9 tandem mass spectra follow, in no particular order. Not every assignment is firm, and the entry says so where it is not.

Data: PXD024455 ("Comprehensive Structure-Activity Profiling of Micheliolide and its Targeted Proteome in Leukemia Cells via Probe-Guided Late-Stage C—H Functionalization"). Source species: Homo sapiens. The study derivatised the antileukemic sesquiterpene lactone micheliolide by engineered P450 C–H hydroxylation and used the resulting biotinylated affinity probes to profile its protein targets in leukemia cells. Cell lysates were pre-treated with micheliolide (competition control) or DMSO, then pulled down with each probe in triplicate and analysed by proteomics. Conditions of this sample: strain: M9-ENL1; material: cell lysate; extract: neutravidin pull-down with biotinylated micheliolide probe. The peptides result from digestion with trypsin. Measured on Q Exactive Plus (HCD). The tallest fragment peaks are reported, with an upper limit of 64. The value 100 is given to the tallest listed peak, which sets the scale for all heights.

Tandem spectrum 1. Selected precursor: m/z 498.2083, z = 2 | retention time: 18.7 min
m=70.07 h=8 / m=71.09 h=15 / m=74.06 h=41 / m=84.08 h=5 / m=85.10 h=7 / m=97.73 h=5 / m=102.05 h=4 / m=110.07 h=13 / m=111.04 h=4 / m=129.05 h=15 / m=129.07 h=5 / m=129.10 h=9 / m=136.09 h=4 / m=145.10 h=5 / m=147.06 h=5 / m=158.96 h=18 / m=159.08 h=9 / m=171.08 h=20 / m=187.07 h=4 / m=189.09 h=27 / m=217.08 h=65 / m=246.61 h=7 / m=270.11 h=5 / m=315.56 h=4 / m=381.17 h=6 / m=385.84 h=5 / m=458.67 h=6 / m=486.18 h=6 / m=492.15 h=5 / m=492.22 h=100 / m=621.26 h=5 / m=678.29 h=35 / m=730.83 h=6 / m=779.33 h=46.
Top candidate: TDTGEPM[Dioxidation]GR
Posterior probability: 0.85
Molecular formula: C37H62N12O18S | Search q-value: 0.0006 | Species: Homo sapiens | Order not fixed by the main ion series: T1-D2, P6-R9
Ions assigned: Imm-P at 70.07, a1 at 74.06, Imm-E at 102.05, internal TG at 159.08, internal GE at 187.07, a2 at 189.09, b2 at 217.08, y4++ at 246.61, y7-H2O++ at 381.17, b5-H2O at 486.18, y4 at 492.22, y5 at 621.26, y6 at 678.29, y7 at 779.33

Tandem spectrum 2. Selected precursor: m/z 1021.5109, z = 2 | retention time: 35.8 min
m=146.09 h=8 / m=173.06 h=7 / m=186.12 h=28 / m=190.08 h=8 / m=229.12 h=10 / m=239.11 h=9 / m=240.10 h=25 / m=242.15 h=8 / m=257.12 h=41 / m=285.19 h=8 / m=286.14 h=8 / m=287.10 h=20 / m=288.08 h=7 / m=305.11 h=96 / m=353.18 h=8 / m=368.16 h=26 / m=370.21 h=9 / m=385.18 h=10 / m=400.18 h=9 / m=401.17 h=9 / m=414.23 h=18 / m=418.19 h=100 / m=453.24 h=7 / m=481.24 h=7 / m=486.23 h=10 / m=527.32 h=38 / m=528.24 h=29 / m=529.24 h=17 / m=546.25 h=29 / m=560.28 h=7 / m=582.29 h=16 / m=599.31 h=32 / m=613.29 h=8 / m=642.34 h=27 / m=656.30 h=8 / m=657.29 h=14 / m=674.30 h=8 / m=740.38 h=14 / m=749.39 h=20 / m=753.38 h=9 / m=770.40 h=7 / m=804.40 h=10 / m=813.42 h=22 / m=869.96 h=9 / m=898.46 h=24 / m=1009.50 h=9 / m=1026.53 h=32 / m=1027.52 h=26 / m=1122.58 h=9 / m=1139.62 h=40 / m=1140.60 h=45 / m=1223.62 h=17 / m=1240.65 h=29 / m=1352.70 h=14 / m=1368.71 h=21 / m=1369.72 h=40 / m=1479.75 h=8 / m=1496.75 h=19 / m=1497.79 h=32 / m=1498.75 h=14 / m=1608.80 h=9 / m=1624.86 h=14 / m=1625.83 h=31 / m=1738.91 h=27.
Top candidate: GKVEIDQQQLTQQQLN[Deamidated]GN
Posterior probability: 0.95
Molecular formula: C84H140N26O33 | Species: Homo sapiens | Order not fixed by the main ion series: G1-K2, G17-N18
Ions assigned: y2-NH3 at 173.06, b2 at 186.12, y2 at 190.08, internal VE at 229.12, internal QL at 242.15, internal QQ at 257.12, b3 at 285.19, internal LN[Deamidated]G at 286.14, y3-H2O at 287.10, y3-NH3 at 288.08, y3 at 305.11, internal QQL at 370.21, internal QQQ at 385.18, y4-H2O at 400.18, y4-NH3 at 401.17, b4 at 414.23, y4 at 418.19, internal TQQQ at 486.23, b5 at 527.32, y5-NH3 at 529.24, y5 at 546.25, b6 at 642.34, y6-NH3 at 657.29, y6 at 674.30, b13-NH3++ at 740.38, b7-NH3 at 753.38, b7 at 770.40, b14-NH3++ at 804.40, b8 at 898.46, b9-NH3 at 1009.50, b9 at 1026.53, b10-NH3 at 1122.58, b10 at 1139.62, b11-NH3 at 1223.62, b11 at 1240.65, b12 at 1368.71, b13-NH3 at 1479.75, b13 at 1496.75

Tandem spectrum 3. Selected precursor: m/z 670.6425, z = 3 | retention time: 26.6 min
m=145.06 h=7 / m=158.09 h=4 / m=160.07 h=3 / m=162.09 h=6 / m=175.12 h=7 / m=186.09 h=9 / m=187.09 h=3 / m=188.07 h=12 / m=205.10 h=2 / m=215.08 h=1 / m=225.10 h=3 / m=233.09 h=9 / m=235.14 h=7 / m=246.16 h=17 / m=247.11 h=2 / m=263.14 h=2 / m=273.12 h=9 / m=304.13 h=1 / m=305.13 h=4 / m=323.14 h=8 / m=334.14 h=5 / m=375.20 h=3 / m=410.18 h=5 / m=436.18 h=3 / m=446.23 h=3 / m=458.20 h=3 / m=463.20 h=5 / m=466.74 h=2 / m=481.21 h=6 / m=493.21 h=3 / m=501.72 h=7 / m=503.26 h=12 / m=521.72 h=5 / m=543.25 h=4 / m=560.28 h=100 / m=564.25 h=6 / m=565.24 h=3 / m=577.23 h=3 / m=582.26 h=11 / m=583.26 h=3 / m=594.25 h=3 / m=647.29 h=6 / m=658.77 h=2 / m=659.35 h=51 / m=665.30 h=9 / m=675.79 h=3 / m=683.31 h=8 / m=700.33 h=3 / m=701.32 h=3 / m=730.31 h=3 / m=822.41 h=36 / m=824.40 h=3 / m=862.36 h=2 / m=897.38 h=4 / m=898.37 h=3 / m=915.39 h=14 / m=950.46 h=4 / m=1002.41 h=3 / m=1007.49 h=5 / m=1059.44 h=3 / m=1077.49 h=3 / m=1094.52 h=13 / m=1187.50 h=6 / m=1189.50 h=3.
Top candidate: ESKEHVIANSGQ[Ammonia-loss]FHC[Carbamidomethyl]QR
Posterior probability: 0.20
Alternatives: ESKEHVIANSGQFHC[Carbamidomethyl]Q[Ammonia-loss]R - 0.10
Same sequence; the site is what is uncertain.
Ions assigned (first sequence): y1-NH3 at 158.09, y1 at 175.12, y7++ at 458.20, y8++ at 501.72, y4-H2O at 582.26, y10++ at 594.25, y12++ at 700.33, y5-NH3 at 730.31, y7-NH3 at 898.37, y7 at 915.39, y8 at 1002.41, y10 at 1187.50

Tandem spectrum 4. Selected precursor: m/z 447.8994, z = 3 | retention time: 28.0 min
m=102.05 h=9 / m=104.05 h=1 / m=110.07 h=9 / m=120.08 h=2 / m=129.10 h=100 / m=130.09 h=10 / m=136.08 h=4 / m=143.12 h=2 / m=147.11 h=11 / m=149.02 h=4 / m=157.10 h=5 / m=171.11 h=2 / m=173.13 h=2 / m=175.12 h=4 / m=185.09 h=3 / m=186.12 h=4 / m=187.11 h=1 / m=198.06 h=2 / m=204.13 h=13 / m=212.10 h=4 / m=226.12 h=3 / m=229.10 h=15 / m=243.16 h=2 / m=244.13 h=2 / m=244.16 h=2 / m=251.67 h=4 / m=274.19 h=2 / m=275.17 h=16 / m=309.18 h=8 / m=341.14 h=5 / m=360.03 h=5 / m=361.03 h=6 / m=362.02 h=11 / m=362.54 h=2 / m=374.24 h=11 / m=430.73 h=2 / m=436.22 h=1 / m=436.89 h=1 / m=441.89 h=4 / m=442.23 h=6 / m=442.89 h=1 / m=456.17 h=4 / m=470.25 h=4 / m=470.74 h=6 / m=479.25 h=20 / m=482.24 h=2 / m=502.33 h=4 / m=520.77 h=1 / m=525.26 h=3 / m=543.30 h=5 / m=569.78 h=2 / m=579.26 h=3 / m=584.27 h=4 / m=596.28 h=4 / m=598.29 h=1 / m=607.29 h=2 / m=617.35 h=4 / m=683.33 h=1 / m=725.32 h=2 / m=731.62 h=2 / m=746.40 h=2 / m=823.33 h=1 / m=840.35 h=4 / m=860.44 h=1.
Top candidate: C[Pyro-carbamidomethyl]IKPNEDKVAGK
Posterior probability: 0.75
Ions assigned: Imm-E at 102.05, y1-H2O at 129.10, y1-NH3 at 130.09, internal VA-CO at 143.12, y1 at 147.11, internal VA at 171.11, y2-H2O at 186.12, y2-NH3 at 187.11, y2 at 204.13, internal PN at 212.10, a2 at 229.10, y5-NH3++ at 243.16, internal DK at 244.13, y5++ at 251.67, y3 at 275.17, y6++ at 309.18, internal PNE at 341.14, y10+++ at 362.54, y4 at 374.24, y8++ at 430.73, precursor-H2O+++ at 441.89, precursor-H2O+++ M+1 at 442.23, internal PNED at 456.17, y9-H2O++ at 470.25, y9-NH3++ at 470.74, y9++ at 479.25, b4 at 482.24, y5 at 502.33, b9-H2O++ at 525.26, y10++ at 543.30, b10++ at 569.78, b5-NH3 at 579.26, internal PNEDK at 584.27, b5 at 596.28, b11++ at 598.29, y6 at 617.35, internal PNEDKV at 683.33, b6 at 725.32, y7 at 746.40, b7-NH3 at 823.33, b7 at 840.35, y8 at 860.44

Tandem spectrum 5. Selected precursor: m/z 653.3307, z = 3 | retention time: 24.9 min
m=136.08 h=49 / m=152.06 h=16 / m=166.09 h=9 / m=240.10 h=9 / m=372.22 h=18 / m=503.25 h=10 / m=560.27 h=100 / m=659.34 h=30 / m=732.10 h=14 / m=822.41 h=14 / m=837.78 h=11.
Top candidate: no peptide assigned

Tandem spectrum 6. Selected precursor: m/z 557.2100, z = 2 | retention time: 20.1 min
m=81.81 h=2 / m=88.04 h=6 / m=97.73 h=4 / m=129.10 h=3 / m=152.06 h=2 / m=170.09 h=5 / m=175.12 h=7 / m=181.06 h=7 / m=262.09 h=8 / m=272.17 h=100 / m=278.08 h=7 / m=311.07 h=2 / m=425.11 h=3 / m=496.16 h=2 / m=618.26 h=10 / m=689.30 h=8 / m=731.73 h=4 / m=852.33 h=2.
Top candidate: NM[Oxidation]M[Dioxidation]AAC[Carbamidomethyl]DPR
Posterior probability: 0.90
Molecular formula: C40H68N14O17S3 | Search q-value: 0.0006 | Order not fixed by the main ion series: N1-M2, A5-D7
Ions assigned: Imm-D at 88.04, y1 at 175.12, b2 at 262.09, y2 at 272.17, internal M[Oxidation]M[Dioxidation] at 311.07, b3 at 425.11, b4 at 496.16, y5 at 618.26, y6 at 689.30, y7 at 852.33

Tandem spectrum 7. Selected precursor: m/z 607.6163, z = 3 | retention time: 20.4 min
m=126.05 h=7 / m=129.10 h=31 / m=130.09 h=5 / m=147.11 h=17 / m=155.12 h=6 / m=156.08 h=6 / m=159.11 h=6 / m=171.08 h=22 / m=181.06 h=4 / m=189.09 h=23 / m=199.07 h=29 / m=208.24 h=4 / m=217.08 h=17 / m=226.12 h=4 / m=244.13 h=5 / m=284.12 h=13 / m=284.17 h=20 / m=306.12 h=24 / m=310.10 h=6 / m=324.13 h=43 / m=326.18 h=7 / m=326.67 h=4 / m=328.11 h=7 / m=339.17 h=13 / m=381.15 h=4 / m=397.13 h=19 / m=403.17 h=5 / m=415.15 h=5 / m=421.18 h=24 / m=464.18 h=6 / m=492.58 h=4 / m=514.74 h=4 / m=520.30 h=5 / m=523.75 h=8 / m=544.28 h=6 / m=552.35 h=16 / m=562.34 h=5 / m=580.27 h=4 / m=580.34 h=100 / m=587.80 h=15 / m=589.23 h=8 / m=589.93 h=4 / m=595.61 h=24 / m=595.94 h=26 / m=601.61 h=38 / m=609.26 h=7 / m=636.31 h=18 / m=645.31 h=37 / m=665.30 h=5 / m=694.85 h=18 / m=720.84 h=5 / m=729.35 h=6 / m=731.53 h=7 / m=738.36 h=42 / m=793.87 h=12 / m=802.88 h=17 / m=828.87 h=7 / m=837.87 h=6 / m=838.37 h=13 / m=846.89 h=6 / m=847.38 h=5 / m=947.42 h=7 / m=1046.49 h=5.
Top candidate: ESESVDKVM[Dioxidation]DQKEHK
Posterior probability: 0.85
Molecular formula: C73H121N21O31S | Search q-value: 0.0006 | Species: Homo sapiens | Order not fixed by the main ion series: E1-S2, M9-E13
Ions assigned: y1-H2O at 129.10, y1-NH3 at 130.09, y1 at 147.11, a2 at 189.09, b2-H2O at 199.07, b2 at 217.08, internal DK at 244.13, y2 at 284.17, y5-H2O++ at 326.18, y5-NH3++ at 326.67, b3-H2O at 328.11, b4-H2O at 415.15, y12+++ at 492.58, y8++ at 523.75, y9++ at 587.80, precursor-H2O+++ at 601.61, y10-H2O++ at 636.31, y10++ at 645.31, y11++ at 694.85, y12-H2O++ at 729.35, y12++ at 738.36, y13-H2O++ at 793.87, y13++ at 802.88, b14-H2O++ at 828.87, b14++ at 837.87, y7 at 947.42, y8 at 1046.49

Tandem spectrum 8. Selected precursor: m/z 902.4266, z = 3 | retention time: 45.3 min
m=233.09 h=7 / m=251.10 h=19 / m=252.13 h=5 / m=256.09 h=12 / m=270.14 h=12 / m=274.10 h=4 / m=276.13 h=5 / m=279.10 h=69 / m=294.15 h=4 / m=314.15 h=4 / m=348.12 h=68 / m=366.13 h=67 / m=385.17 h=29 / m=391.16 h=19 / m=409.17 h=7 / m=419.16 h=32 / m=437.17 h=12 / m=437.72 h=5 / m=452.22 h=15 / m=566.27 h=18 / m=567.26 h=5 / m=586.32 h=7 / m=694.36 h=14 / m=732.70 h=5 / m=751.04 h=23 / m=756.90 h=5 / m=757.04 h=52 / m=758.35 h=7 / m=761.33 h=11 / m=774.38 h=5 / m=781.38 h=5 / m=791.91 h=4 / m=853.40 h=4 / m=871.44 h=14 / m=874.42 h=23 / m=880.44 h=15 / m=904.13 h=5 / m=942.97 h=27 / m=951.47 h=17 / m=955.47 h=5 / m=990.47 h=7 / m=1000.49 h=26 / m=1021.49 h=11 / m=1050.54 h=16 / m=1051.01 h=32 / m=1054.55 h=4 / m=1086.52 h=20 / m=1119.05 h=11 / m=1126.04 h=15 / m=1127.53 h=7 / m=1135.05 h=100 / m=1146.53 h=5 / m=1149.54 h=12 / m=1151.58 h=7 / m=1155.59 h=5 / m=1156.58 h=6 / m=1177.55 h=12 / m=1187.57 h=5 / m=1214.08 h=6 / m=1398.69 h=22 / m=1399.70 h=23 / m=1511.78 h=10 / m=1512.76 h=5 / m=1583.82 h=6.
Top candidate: YDSAPATDGSGTALGW[Trp->Kynurenin]TVAWKNNYR
Posterior probability: 0.85
Molecular formula: C119H173N33O40 | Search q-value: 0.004 | Species: Streptomyces avidinii | Order not fixed by the main ion series: Y1-D2, G9-T12, G15-W16, N23-R25
Ions assigned: a2 at 251.10, internal PAT-H2O at 252.13, internal DSA-H2O at 256.09, internal PAT at 270.14, internal DSA at 274.10, b2 at 279.10, b3-H2O at 348.12, b3 at 366.13, internal PATD at 385.17, a4 at 409.17, b4-H2O at 419.16, b4 at 437.17, y3 at 452.22, y4 at 566.27, y5 at 694.36, y13++ at 791.91, y6 at 880.44, y17++ at 942.97, y7 at 951.47, y18++ at 1000.49, y8 at 1050.54, y19++ at 1051.01, y20++ at 1086.52, y21-H2O++ at 1126.04, b22++ at 1127.53, y21++ at 1135.05, y9 at 1151.58, y23++ at 1214.08, y11 at 1398.69, y11 M+1 at 1399.70, y12 at 1511.78

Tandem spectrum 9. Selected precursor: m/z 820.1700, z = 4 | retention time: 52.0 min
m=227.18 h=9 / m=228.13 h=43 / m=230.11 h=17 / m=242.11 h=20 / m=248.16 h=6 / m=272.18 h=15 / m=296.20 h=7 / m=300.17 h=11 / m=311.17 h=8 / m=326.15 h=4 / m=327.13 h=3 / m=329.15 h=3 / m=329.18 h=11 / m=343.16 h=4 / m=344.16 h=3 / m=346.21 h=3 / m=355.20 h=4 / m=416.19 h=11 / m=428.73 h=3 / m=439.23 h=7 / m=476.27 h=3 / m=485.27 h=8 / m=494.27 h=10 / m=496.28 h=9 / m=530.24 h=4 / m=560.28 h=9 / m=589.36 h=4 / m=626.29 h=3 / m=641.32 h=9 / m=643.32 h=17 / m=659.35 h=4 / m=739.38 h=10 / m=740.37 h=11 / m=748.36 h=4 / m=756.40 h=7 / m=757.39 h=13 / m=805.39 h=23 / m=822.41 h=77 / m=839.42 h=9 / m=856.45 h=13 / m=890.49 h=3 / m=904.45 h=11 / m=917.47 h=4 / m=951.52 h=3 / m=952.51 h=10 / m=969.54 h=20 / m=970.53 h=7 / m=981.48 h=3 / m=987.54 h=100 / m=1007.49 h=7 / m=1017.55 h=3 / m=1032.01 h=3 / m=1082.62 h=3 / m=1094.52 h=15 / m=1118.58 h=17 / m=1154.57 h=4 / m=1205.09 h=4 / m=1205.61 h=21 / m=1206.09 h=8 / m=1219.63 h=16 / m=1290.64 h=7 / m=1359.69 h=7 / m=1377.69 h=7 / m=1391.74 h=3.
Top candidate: INTQWLLTSGTTEANAWK[Carbamidomethyl]STLVGHDTFTK
Posterior probability: 0.40
Alternatives: INTQWLLTSGTTE[Carbamidomethyl]ANAWKSTLVGHDTFTK - 0.35
Same sequence; the site is what is uncertain.
Ions assigned (first sequence): b2 at 228.13, y2 at 248.16, b3-H2O at 311.17, b3 at 329.18, internal TQW at 416.19, b4-H2O at 439.23, y4 at 496.28, internal NTQW at 530.24, internal WK[Carbamidomethyl]ST at 560.28, b5-NH3 at 626.29, b5 at 643.32, b6-NH3 at 739.38, y6 at 748.36, b6 at 756.40, y7 at 805.39, y8 at 904.45, b8-H2O at 952.51, b8 at 970.53, y17++ at 981.48, y9 at 1017.55, y18++ at 1032.01, y10 at 1118.58, y21++ at 1154.57, y22++ at 1205.09, y11 at 1205.61